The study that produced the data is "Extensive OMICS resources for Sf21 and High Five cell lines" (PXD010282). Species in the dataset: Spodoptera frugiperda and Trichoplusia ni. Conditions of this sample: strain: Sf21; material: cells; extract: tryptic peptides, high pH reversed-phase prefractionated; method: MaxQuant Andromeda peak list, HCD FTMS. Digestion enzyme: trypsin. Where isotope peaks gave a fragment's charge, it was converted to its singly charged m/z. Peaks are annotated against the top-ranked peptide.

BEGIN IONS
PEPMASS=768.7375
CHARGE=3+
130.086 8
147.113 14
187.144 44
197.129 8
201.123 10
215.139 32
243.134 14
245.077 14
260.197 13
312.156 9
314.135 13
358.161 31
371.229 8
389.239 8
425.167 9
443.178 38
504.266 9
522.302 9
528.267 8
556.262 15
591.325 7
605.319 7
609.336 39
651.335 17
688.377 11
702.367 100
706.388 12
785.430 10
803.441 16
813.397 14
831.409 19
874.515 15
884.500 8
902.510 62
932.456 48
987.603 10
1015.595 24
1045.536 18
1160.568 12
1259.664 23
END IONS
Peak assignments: y1 +K 147.113, y2 +I 260.197, y3 +E 389.239, y4 +D 504.266, y5 +T 605.319, y6 +P 702.367, y7 +E 831.409, y8 +T 932.456, y9 +L 1045.536, y10 +D 1160.568, b2 +TL 215.139, b5 +LGH 522.302, b6 +S 609.336, b7 +P 706.388, b8 +P 803.441, b9 +V 902.510, b10 +L 1015.595, b12 +ED 1259.664, y1-NH3 130.086, y3-H2O 371.229, y7-H2O 813.397, b2-H2O 197.129, b6-H2O 591.325, b7-H2O 688.377, b8-H2O 785.430, b9-H2O 884.500, a2 187.144, a9 874.515, a10 987.603, internal-LE 243.134, internal-ED 245.077, internal-PTD 314.135, internal-LED 358.161, internal-EPTD 443.178, internal-PTDEI 556.262, internal-PPVLED 651.335
Best match: TLLGHSPPVLEDLTEPTDEIK [secure]
Modifications: none
Monoisotopic mass: 2303.1897 Da
Mass error: +0.4 ppm
Backbone bonds with an ion: 17 of 20
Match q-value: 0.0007
Species: Spodoptera frugiperda
Order not fixed by the main ion series: T1-L2, L3-H5